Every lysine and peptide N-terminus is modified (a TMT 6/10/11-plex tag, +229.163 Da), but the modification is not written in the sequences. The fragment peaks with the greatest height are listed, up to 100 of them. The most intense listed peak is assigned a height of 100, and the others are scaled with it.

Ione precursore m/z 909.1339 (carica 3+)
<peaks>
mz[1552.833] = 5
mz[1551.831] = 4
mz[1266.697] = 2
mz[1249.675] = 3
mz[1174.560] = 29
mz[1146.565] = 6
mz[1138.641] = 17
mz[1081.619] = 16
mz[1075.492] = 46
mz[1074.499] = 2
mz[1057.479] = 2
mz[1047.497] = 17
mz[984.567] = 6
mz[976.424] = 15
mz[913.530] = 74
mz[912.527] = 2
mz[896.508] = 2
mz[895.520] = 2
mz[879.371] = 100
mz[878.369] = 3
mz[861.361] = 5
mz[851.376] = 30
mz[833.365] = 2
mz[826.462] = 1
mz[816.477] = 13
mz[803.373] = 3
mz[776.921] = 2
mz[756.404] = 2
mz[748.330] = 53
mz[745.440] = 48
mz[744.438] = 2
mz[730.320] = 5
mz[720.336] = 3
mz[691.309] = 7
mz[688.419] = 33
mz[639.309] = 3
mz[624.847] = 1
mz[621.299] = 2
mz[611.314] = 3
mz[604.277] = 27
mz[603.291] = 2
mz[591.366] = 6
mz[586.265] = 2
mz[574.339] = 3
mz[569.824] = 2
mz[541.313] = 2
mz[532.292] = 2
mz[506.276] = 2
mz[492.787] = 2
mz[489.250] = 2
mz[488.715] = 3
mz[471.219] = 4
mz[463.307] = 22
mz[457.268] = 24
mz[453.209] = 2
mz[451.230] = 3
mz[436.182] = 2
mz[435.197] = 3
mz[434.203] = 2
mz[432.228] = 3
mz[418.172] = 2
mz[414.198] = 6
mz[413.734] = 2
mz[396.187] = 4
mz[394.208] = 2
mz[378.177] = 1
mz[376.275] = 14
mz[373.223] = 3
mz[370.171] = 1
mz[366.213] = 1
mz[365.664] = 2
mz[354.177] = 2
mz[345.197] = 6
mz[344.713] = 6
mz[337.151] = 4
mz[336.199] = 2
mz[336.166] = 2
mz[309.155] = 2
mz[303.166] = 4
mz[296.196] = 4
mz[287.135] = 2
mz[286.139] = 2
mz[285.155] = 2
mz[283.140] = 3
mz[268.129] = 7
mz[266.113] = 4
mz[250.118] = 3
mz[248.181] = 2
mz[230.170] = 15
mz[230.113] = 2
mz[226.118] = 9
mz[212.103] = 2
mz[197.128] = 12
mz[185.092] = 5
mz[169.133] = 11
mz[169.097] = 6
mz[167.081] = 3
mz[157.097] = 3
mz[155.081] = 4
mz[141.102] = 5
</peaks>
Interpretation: DSGDSGMPVVPSTQGPAPAGPQSK (confident)
PTMs: only the fixed ones; Molecular formula: C110[13C]8H191N29[15N]2O40S; Precursor error: +0.2 ppm; Share of listed intensity explained: 91%; Cleavages seen: 21 of 23; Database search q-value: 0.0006; Protein match: Chitinase-like protein Idgf3 (Idgf3, Q8MLZ7); Species: Drosophila melanogaster; Precursor neutral mass: 2724.380 Da; Residues whose order the peaks leave open: P11-T13
Fragment ions: 141.10 is int. PA-CO; 155.08 is int. GP; 157.10 is int. PS-CO; 167.08 is int. PS-H2O; 169.10 is int. PA; 169.13 is int. PV-CO; 185.09 is int. PS; 197.13 is int. PV; 212.10 is int. TQ-H2O; 226.12 is int. PQ; 230.11 is int. TQ; 230.17 is cleaved tag; 268.13 is int. PST-H2O; 283.14 is int. QGP; 286.14 is int. PST; 287.14 is int. TQG; 296.20 is int. PVV; 336.20 is y4-NH3++; 344.71 is y4++; 345.20 is b1; 354.18 is int. QGPA; 370.17 is int. GPQS; 373.22 is y5++; 376.28 is y1; 394.21 is int. PAPAG; 414.20 is int. PSTQ; 432.23 is b2; 451.23 is int. PAGPQ; 457.27 is y7++; 463.31 is y2; 471.22 is int. PSTQG; 489.25 is b3; 492.79 is y8++; 541.31 is y9++; 569.82 is y10++; 574.34 is y3-NH3; 586.27 is b4-H2O; 591.37 is y3; 604.28 is b4; 624.85 is y11-H2O++; 688.42 is y4; 691.31 is b5; 720.34 is a6; 730.32 is b6-H2O; 745.44 is y5; 748.33 is b6; 816.48 is y6; 851.38 is a7; 861.36 is b7-H2O; 879.37 is b7; 895.52 is y7-H2O; 896.51 is y7-NH3; 913.53 is y7; 976.42 is b8; 984.57 is y8; 1047.50 is a9; 1057.48 is b9-H2O; 1075.49 is b9; 1081.62 is y9; 1138.64 is y10; 1146.57 is a10; 1174.56 is b10; 1249.68 is y11-NH3; 1266.70 is y11; 1551.83 is y14; 1552.83 is y14 M+1

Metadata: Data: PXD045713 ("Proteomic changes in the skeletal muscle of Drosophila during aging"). Sample source (organism): Drosophila melanogaster. Recorded for this sample: run type: fraction series; strain: w1118; material: thorax (skeletal muscle), male; mixed conditions: age 1 week and 8 weeks; fraction: 7. The protease used was trypsin. The mass spectrometer used was Orbitrap Fusion, with HCD as the fragmentation method.